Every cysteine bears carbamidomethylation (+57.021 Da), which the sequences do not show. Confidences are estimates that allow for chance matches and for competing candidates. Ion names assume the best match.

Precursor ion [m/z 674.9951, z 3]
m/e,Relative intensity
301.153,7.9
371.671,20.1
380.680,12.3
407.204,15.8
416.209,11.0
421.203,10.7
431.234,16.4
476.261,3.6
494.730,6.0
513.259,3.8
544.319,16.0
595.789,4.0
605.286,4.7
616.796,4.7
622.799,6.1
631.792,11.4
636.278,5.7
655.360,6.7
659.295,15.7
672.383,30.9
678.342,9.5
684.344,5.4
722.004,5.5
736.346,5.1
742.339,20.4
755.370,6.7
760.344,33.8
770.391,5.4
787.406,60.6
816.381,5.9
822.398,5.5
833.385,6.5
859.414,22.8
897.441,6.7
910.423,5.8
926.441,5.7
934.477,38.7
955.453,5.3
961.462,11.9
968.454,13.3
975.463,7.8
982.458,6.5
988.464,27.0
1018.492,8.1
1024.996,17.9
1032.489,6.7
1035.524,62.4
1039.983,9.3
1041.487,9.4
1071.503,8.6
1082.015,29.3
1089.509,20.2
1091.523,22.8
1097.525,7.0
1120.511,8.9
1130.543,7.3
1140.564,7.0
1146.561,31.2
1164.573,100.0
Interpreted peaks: 431.234 y3 | 544.319 y4 | 672.383 y5 | 787.406 y6 | 934.477 y7 | 1035.524 y8 | 1164.573 y9 | 968.454 y17^2 | 659.295 b7 | 760.344 b8 | 380.680 b8^2 | 859.414 b9 | 988.464 b10 | 494.730 b10^2 | 1089.509 b11 | 655.360 y5-17 | 770.391 y6-17 | 1018.492 y8-17 | 1146.561 y9-18 | 742.339 b8-18 | 371.671 b8-18^2 | 421.203 b9-18^2 | 1071.503 b11-18
ID: SGRP[Oxidation]GGMTVETFDQLQQR
Confidence in the match: fair
Other possibilities: SGRPGGM[Oxidation]TVETFDQLQQR (speculative)
The fragments leave the site open.
Source protein: Large ribosomal subunit protein uL13c (RPL13, Q9SYL9); Organism: Arabidopsis thaliana; Neutral mass: 2021.963 Da

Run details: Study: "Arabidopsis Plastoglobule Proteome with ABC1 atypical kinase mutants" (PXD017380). The biological material was derived from Arabidopsis thaliana. Sample details: strain: Col-0; time: 2.5 weeks growth; medium: soil, 16 hour photoperiod. Protein cleavage by trypsin. Analysis was carried out on Q Exactive.